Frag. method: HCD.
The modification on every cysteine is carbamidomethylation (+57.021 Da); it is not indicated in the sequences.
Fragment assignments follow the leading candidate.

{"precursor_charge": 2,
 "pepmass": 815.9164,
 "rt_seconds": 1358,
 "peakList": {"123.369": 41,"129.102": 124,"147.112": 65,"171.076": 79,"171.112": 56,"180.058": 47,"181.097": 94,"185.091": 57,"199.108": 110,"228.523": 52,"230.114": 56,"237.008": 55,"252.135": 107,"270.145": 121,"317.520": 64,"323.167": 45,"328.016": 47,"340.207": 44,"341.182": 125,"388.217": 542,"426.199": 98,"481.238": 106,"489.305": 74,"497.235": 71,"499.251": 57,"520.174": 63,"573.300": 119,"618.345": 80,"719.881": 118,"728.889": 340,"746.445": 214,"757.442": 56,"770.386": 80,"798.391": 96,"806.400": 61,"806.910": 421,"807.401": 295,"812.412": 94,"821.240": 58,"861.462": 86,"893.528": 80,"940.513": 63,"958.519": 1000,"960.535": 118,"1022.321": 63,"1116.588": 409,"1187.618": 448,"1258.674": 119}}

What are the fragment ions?
147.112 → y1 +K
489.305 → y5
618.345 → y6 +E
746.445 → y7 +K
861.462 → y8 +N[Deamidated]
958.519 → y9 +P
1116.588 → y11 +GT
1187.618 → y12 +A
1258.674 → y13 +A
728.889 → y15++ +PT
129.102 → y1-H2O
940.513 → y9-H2O
719.881 → y15-H2O++
426.199 → b5-H2O
497.235 → b6-H2O
806.910 → precursor-H2O++
807.401 → precursor-NH3++
171.112 → int GL
181.097 → int PT-H2O
185.091 → int SP
199.108 → int PT
230.114 → int AGT
252.135 → int PTA-H2O
270.145 → int PTA
341.182 → int PN[Deamidated]K
499.251 → int PTAAGT

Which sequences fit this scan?
- SSPTAAGTPN[Deamidated]KETAGLK | near certain, 99%

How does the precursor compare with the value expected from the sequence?
The theoretical m/z is 815.9178, which gives an error of -1.7 ppm.